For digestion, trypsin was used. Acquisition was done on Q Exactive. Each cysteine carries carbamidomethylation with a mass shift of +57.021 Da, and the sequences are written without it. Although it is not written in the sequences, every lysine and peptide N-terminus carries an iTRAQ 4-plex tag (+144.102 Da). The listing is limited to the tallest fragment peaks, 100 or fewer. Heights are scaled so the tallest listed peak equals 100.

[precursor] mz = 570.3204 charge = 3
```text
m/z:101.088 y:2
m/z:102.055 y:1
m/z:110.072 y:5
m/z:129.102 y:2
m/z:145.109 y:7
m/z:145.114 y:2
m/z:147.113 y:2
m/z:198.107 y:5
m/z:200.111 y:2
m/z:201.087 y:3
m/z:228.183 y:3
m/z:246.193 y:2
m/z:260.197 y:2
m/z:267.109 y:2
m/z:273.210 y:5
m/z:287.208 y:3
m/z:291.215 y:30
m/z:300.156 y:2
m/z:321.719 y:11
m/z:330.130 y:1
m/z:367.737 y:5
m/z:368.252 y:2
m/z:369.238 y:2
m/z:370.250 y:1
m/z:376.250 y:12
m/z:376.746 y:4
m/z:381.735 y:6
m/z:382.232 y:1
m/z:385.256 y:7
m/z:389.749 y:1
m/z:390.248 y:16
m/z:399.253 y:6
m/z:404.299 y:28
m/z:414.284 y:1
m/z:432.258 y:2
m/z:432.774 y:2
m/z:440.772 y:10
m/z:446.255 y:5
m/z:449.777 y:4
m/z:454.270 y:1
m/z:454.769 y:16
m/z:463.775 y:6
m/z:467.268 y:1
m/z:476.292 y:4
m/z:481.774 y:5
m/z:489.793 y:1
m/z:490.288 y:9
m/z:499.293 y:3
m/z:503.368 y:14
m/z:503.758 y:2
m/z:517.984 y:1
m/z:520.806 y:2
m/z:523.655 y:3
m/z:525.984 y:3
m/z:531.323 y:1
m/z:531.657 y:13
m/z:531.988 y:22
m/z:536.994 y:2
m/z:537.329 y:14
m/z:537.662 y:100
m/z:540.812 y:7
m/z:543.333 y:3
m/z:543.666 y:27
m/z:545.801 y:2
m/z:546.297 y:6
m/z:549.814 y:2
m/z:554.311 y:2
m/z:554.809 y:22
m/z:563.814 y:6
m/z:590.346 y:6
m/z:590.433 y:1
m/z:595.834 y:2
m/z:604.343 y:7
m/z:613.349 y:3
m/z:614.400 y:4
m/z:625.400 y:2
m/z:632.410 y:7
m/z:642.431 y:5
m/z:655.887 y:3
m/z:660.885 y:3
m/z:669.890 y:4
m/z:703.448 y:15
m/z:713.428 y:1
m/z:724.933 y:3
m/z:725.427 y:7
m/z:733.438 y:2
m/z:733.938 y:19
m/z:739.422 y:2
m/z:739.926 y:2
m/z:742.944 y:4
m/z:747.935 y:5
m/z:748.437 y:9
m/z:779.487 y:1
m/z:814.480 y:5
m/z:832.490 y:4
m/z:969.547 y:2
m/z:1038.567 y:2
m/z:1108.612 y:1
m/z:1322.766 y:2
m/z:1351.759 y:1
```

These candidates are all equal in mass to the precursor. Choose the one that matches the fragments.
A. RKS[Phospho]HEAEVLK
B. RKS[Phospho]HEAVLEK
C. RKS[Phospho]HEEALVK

Option A: RKS[Phospho]HEAEVLK. Count of matched b and y ions: 9 for A, 7 for B and 7 for C.

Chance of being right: 0.99
Ion assignments: precursor-H3PO4+++ = 537.662 | y1 = 291.215 | y2 = 404.299 | b7-H3PO4++ = 554.809 | b5-H3PO4++ = 454.769 | b4-H3PO4++ = 390.248 | y5 = 703.448 | y3 = 503.368 | b3-H3PO4++ = 321.719 | b6-H3PO4++ = 490.288 | y4 = 632.410 | whole tag = 145.109 | b8-H3PO4++ = 604.343 | y6-H2O = 814.480 | Imm-H = 110.072 | b3-H3PO4 = 642.431 | y4-H2O = 614.400 | y6 = 832.490 | b9-H3PO4++ = 660.885 | b2++ = 287.208 | y9-H3PO4++ = 655.887 | internal-EA = 201.087 | b5++ = 503.758 | y7 = 969.547 | internal-HE = 267.109 | internal-AEV = 300.156 | y8-H3PO4 = 1038.567 | b4-H3PO4 = 779.487 | Imm-E = 102.055 | internal-EAE = 330.130 | b7-H3PO4 = 1108.612